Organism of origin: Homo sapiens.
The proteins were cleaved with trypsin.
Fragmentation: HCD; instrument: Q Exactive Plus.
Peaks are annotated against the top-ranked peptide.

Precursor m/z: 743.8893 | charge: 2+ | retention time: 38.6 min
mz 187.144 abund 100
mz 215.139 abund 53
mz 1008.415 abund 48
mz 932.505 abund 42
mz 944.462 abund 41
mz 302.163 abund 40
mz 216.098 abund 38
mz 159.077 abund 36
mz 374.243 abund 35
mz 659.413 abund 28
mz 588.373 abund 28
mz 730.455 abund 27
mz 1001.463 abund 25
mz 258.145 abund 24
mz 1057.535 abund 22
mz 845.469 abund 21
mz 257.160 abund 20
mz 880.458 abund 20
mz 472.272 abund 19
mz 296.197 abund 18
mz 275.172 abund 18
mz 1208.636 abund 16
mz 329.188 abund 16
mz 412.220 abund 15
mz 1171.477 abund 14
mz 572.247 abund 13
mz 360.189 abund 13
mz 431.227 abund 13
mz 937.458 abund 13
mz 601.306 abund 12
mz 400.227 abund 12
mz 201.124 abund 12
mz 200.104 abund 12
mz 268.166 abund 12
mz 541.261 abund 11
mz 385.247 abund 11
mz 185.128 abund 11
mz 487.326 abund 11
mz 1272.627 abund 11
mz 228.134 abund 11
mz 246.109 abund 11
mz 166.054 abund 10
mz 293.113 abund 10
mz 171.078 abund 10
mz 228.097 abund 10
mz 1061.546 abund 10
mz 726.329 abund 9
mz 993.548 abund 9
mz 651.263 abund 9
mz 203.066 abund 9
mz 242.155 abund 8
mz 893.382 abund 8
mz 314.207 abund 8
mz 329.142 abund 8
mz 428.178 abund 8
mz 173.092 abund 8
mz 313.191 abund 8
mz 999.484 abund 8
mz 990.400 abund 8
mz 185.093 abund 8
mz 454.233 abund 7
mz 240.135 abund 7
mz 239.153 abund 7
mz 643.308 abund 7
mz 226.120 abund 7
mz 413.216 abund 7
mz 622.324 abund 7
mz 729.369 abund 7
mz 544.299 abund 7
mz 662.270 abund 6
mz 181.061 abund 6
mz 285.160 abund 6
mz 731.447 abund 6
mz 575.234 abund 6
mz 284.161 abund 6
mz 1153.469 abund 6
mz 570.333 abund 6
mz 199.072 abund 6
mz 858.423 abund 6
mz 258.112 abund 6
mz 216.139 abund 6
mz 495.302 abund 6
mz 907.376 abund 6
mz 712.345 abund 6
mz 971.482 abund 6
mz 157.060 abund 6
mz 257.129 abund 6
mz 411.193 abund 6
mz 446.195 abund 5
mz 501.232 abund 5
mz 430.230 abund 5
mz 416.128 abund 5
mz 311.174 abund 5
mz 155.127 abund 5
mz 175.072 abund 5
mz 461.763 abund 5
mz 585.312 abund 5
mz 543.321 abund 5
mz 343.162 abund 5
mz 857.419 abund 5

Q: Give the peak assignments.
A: y1 +M(ox) = 166.054 | y2 +K(+8) = 302.163 | y4 +GI = 472.272 | y5 +E = 601.306 | y6 +Q = 729.369 | y7 +Q = 857.419 | y8 +S = 944.462 | y9 +L = 1057.535 | y11 +SQ = 1272.627 | b2 +TL = 215.139 | b4 +SQ = 430.230 | b5 +L = 543.321 | y6-NH3 = 712.345 | y8-CH4SO = 880.458 | y9-CH4SO = 993.548 | y11-CH4SO = 1208.636 | b3-H2O = 284.161 | b4-H2O = 412.220 | a2 = 187.144

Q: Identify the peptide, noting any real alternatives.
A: TLSQLSQQEGIK(+8)M(ox)
Conf.: 0.99

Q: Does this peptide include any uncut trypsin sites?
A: Zero.

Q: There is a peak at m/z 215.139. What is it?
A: The m/z 215.139 peak is b2, meaning the first 2 residues (TL), charge 1+.

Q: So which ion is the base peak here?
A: The signal at m/z 187.144 is annotated a2: the first 2 residues (TL), charge 1+, minus CO.

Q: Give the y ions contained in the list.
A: y1, y2, y4, y5, y6, y7, y8, y9 and y11.